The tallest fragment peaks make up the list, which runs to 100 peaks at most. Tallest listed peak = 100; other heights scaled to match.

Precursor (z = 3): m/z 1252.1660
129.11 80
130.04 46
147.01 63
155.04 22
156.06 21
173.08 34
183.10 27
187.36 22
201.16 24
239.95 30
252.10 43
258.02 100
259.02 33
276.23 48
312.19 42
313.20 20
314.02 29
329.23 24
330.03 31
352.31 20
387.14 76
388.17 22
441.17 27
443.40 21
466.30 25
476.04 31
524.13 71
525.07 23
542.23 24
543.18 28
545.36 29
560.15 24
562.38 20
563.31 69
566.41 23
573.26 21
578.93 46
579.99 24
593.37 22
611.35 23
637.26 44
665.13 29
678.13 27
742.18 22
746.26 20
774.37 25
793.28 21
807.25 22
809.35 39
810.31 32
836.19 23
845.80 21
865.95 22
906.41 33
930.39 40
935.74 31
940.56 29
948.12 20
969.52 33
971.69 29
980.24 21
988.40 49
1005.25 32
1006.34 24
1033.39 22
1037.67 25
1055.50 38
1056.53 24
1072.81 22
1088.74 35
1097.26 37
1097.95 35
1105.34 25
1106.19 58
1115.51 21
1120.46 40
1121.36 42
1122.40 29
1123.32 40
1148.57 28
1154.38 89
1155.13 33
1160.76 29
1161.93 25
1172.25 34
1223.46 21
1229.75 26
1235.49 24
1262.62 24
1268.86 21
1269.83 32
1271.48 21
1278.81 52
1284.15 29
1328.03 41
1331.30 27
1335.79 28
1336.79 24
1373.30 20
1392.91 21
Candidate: SLEET(ph)LHNVDLS(ph)S(ph)DDELPRDEEALEDSAEEK, probability 0.65 or S(ph)LEET(ph)LHNVDLS(ph)SDDELPRDEEALEDSAEEK, probability 0.15 or S(ph)LEETLHNVDLS(ph)S(ph)DDELPRDEEALEDSAEEK, probability 0.10
Protein match: Caveolae-associated protein 2 (Cavin2, Q63918); Species: Mus musculus
Annotated peaks under the best match:
mz,ion
129.11,y1-H2O
147.01,y1
173.08,a2
183.10,b2-H2O
201.16,b2
276.23,y2
312.19,b3-H2O
330.03,b3
441.17,b4-H2O
476.04,y4
542.23,b5-H3PO4
545.36,y5-H2O
563.31,y5
678.13,y6
807.25,y7
836.19,b20 3+
865.95,y15 2+
906.41,b8-H3PO4
930.39,y16 2+
988.40,y17 2+
1120.46,y10
1160.76,b29 3+
1223.46,y30 3+
1268.86,y21 2+ or b21-H3PO4 2+

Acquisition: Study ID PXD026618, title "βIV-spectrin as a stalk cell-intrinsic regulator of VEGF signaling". Organism(s): Mus musculus. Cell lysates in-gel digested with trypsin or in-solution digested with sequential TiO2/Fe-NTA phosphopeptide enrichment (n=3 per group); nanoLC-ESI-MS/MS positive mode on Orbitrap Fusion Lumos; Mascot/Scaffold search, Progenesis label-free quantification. Conditions of this sample: material: endothelial cells; extract: phosphopeptide enrichment, TiO2. Measurements were performed with Orbitrap Fusion Lumos as the instrument. Low-resolution MS/MS; allow 0.5 m/z on fragment masses.